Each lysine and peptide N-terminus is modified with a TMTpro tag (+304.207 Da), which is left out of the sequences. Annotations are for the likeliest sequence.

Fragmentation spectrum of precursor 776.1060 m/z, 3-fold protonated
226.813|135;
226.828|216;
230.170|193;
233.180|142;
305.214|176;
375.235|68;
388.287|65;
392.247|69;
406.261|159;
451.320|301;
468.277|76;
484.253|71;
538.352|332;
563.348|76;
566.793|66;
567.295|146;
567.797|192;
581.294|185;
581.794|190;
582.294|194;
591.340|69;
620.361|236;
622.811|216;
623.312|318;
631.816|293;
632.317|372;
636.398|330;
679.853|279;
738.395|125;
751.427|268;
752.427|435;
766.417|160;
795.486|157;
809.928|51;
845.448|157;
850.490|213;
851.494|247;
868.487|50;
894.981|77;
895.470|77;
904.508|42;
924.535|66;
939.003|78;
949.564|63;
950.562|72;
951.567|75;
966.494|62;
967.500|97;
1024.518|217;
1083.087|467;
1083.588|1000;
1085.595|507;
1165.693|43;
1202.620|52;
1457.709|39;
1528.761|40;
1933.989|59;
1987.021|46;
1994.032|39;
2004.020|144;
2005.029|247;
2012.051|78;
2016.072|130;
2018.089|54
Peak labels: 305.21 (tag ion), 392.25 (b1), 451.32 (y1), 538.35 (y2), 563.35 (a3), 591.34 (b3), 620.36 (b6^2+), 766.42 (b8^2+), 795.49 (y5), 809.93 (b9^2+), 845.45 (b10^2+), 868.49 (y10^2+), 894.98 (b11^2+), 924.54 (y6), 1202.62 (y8)
Top candidate: SQATKDYESAVSK 99%
Elemental formula: C83[13C]21H171N19[15N]6O33
Theoretical neutral mass: 2325.2998 Da
Error: -1.5 ppm
Explained intensity: 19%
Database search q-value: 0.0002
Organism: Bdellovibrio bacteriovorus
Residues the ladder does not order: Q2-A3, T4-K5

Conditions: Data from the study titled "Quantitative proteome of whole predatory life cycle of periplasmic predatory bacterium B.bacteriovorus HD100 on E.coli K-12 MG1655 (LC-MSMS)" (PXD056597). Species sampled: Bdellovibrio bacteriovorus HD100. Experimental condition: strain: HD100 and K-12 MG1655; material: cell pellet; genotype: wild type; medium: Ca/HEPES buffer. Peptides were produced with trypsin as the protease. Mass spectrometer used: Orbitrap Fusion Lumos.